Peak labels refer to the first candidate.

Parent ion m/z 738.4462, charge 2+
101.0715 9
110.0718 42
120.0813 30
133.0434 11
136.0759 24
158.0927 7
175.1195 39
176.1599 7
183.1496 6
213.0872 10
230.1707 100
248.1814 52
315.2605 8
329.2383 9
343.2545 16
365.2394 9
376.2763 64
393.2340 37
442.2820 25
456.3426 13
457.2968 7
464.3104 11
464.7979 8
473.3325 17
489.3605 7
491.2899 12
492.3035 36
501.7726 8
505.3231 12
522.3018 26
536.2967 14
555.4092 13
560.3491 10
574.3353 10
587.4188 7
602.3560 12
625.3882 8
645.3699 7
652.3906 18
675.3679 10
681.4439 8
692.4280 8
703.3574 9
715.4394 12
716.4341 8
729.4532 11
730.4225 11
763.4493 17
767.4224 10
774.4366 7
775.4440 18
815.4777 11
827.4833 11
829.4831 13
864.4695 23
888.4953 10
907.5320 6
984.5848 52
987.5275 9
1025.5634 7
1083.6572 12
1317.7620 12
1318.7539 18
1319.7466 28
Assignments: y1 +R at 175.1195, y6 at 574.3353, y10 at 984.5848, y11 +V at 1083.6572, b1 +(tmt)-Y at 393.2340, b2 +V at 492.3035, y1-NH3 at 158.0927, a1 at 365.2394, a2 at 464.3104, imm(Y) at 136.0759, intact tag at 230.1707
Likeliest peptide: (tmt)-YVPLVTGLASAR (prob. 0.99)
Modifications: a TMT 6/10/11-plex tag on the N-terminus | Molecular formula: C65[13C]4H115N16[15N]O18 | Theoretical neutral mass: 1474.8711 Da | Mass error: +4.6 ppm | Explained intensity: 31% | Bond coverage: 4 of 11 | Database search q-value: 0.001

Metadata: Derived from Rattus norvegicus. Experimental condition: material: adenohypophysis; multiplexed conditions: negative control and GnRH (gonadorelin) treated. Proteins were subjected to digestion with trypsin. Instrument = Q Exactive HF; fragmentation = HCD.